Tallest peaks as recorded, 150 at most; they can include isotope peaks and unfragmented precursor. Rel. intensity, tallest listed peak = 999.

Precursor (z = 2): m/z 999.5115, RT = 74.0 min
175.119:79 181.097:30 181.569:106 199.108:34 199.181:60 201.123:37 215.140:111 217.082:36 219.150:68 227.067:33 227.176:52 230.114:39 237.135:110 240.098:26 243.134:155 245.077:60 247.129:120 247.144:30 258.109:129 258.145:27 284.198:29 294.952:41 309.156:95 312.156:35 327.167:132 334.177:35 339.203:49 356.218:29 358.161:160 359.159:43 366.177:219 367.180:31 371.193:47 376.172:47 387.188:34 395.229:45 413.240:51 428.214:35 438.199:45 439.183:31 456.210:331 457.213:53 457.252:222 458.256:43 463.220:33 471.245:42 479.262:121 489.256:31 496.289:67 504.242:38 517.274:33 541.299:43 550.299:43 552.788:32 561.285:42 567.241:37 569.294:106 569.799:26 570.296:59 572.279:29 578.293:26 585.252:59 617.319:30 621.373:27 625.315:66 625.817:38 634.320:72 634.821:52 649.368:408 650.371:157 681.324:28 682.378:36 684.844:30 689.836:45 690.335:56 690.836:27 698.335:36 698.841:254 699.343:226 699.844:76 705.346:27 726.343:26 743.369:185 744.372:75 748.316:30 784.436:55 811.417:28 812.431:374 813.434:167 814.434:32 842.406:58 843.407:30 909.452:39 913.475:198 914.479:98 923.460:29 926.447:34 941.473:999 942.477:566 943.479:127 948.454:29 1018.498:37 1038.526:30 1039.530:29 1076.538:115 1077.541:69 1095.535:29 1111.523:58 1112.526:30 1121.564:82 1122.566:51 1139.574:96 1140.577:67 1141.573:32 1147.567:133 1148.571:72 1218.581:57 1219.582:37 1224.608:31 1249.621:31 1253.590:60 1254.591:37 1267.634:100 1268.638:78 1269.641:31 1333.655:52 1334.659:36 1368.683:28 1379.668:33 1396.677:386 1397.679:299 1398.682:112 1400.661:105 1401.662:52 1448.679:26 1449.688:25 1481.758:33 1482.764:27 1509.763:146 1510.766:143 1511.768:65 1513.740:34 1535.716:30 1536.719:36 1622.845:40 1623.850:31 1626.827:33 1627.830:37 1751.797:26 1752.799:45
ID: VHELK(ac)YEPTQEIIEDI
Reliability: 0.99
Mods: acetylation on K5 | Formula: C90H140N20O31 | Calculated mass: 1996.9993 Da | Precursor error: +4.6 ppm | Cleavages seen: 13 of 15 | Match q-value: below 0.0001 | Taxon: Saccharomyces cerevisiae | Neutral mass: 1997.008 Da | Order taken from the database: V1-H2, D15-I16
Marked peaks:
- 247.129: y2
- 376.172: y3
- 489.256: y4
- 237.135: b2
- 366.177: b3
- 479.262: b4
- 649.368: b5
- 812.431: b6
- 941.473: b7
- 1038.526: b8
- 1139.574: b9
- 1267.634: b10
- 634.320: b10^2+
- 1396.677: b11
- 698.841: b11^2+
- 1509.763: b12
- 1622.845: b13
- 358.161: y3-18
- 471.245: y4-18
- 923.460: b7-18
- 1121.564: b9-18
- 561.285: b9-18^2+
- 1249.621: b10-18
- 625.315: b10-18^2+
- 689.836: b11-18^2+
- 621.373: a5
- 784.436: a6
- 913.475: a7
- 1368.683: a11
- 1481.758: a12
- 181.097: PT-18 internal
- 199.108: PT internal
- 199.181: II-28 internal
- 215.140: EL-28 internal
- 217.082: ED-28 internal
- 227.067: ED-18 internal
- 227.176: II internal
- 230.114: TQ internal
- 240.098: QE-18 internal
- 243.134: EL internal
- 245.077: ED internal
- 258.109: QE internal
- 284.198: LK(ac) internal
- 309.156: PTQ-18 internal
- 327.167: PTQ internal
- 334.177: K(ac)Y internal
- 356.218: EII internal
- 359.159: TQE internal
- 371.193: QEI internal
- 395.229: ELK(ac)-18 internal
- 413.240: ELK(ac) internal
- 456.210: EPTQ internal
- 463.220: K(ac)YE internal
- 550.299: HELK(ac) internal
- 569.294: PTQEI internal
- 682.378: PTQEII internal
- 367.180: b3 isotope
- 457.213: EPTQ internal isotope
- 570.296: PTQEI internal isotope
- 625.817: b10-18^2+ isotope
- 634.821: b10^2+ isotope
- 650.371: b5 isotope
- 690.335: b11-18^2+ isotope
- 690.836: b11-18^2+ 2nd isotope
- 699.343: b11^2+ isotope
- 699.844: b11^2+ 2nd isotope
- 813.434: b6 isotope
- 814.434: b6 2nd isotope
- 914.479: a7 isotope
- 942.477: b7 isotope
- 943.479: b7 2nd isotope
- 1039.530: b8 isotope
- 1122.566: b9-18 isotope
- 1140.577: b9 isotope
- 1141.573: b9 2nd isotope
- 1268.638: b10 isotope
- 1269.641: b10 2nd isotope
- 1397.679: b11 isotope
- 1398.682: b11 2nd isotope
- 1482.764: a12 isotope
- 1510.766: b12 isotope
- 1511.768: b12 2nd isotope
- 1623.850: b13 isotope

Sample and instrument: Origin (species): Saccharomyces cerevisiae. Recorded for this sample: material: cells; medium: medium lacking leucine and uracil. Digested with trypsin. Acquisition: HCD on Orbitrap Eclipse.